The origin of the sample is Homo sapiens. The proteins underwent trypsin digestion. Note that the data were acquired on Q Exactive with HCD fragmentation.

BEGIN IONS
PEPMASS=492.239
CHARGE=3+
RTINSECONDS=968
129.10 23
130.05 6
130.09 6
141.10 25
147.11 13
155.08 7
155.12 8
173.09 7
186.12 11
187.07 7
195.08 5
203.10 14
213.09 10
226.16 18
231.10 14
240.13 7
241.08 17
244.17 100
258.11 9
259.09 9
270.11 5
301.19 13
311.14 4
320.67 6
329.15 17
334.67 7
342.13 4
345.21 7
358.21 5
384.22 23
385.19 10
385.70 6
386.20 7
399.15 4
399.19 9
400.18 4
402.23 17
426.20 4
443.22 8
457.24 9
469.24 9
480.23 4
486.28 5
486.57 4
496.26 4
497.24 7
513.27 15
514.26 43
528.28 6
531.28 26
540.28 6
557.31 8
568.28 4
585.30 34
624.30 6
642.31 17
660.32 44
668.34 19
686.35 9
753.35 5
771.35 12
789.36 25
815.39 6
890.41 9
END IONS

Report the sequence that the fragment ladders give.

The precursor's neutral mass is 1473.695 Da, given m/z 492.239 and charge 3+.

The y series goes from the C-terminus, and its starting value is water plus a proton (19.018):
y1 147.11: +128.09 = K
y2 244.17: +97.06 = P
y3 345.21: +101.04 = T
y4 402.23: +57.02 = G
y5 531.28: +129.05 = E
y6 660.32: +129.04 = E
y7 789.36: +129.04 = E
y8 890.41: +101.05 = T
Spacing between the final y ion and MH+: 584.29 = residues left unassigned

b series, read from the N-terminus, starting from a proton (1.007):
b1 186.12: +185.11 = K with the terminal +57.02
b3 386.20: +200.08 = possibly A + E
b4 443.22: +57.02 = G
b5 514.26: +71.04 = A
b6 585.30: +71.04 = A
b7 686.35: +101.05 = T
b8 815.39: +129.04 = E

Partial sequence: (cam)-K<gap 200.08>GAATEEEGTPK.

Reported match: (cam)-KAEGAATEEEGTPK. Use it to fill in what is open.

200.08: AE, 200.080 by calculation
Whole peptide: calculated 1473.695 Da, measured 1473.695.

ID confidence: 0.90
What each peak is: 147.11: y1+, 244.17: y2+, 345.21: y3+, 402.23: y4+, 531.28: y5+, 660.32: y6+, 789.36: y7+, 890.41: y8+, 186.12: b1+, 386.20: b3+, 443.22: b4+, 514.26: b5+, 585.30: b6+, 686.35: b7+, 815.39: b8+, 129.10: y1-H2O+, 130.09: y1-NH3+, 226.16: y2-H2O+, 384.22: y4-H2O+, 513.27: y5-H2O+, 642.31: y6-H2O+, 771.35: y7-H2O+, 240.13: b2-NH3+, 426.20: b4-NH3+, 496.26: b5-H2O+, 497.24: b5-NH3+, 568.28: b6-NH3+, 668.34: b7-H2O+, 334.67: b7-H2O++, 399.19: b8-H2O++, 358.21: a3+, 557.31: a6+, 155.08: int AT-H2O, 173.09: int AT, 187.07: int EG, 203.10: int TE-CO, 213.09: int TE-H2O, 231.10: int TE, 241.08: int EE-H2O, 258.11: int AEG, 259.09: int EE, 329.15: int AEGA